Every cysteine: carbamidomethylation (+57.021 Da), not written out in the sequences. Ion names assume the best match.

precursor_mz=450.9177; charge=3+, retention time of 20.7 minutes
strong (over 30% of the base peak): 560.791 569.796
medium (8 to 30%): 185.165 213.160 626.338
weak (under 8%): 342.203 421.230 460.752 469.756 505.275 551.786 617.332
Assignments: 421.230 -> y7++, 469.756 -> y8++ +P, 505.275 -> y9++ +A, 569.796 -> y10++ +E, 626.338 -> y11++ +L, 213.160 -> b2 +VL, 342.203 -> b3 +E, 460.752 -> y8-H2O++, 560.791 -> y10-H2O++, 617.332 -> y11-H2O++, 185.165 -> a2
Interpretation: VLEAPHTTVIDR, probability 90%
PTMs: none; Elemental formula: C59H99N17O19; Calculated mass: 1349.7303 Da; Mass error: +0.7 ppm; Bond coverage: 5 of 11; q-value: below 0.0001; Protein: Probable glycine dehydrogenase (decarboxylating) subunit 2 (gcvPB, P64219); Protein's organism: Staphylococcus aureus; Observed mass: 1349.731 Da; Stretches of unproven order: H6-R12

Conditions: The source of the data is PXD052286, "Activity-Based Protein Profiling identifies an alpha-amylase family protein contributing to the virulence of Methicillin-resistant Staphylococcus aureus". Organism of origin: Staphylococcus aureus. Sample conditions: strain: USA300 JE2; material: cells; medium: tryptic soy agar with 100 mM MgCl2; time: 24 h growth; extract: streptavidin enrichment of probe-labelled proteins. Protease for the digest: trypsin. Fragmentation was carried out by CID, with LTQ Orbitrap as the instrument.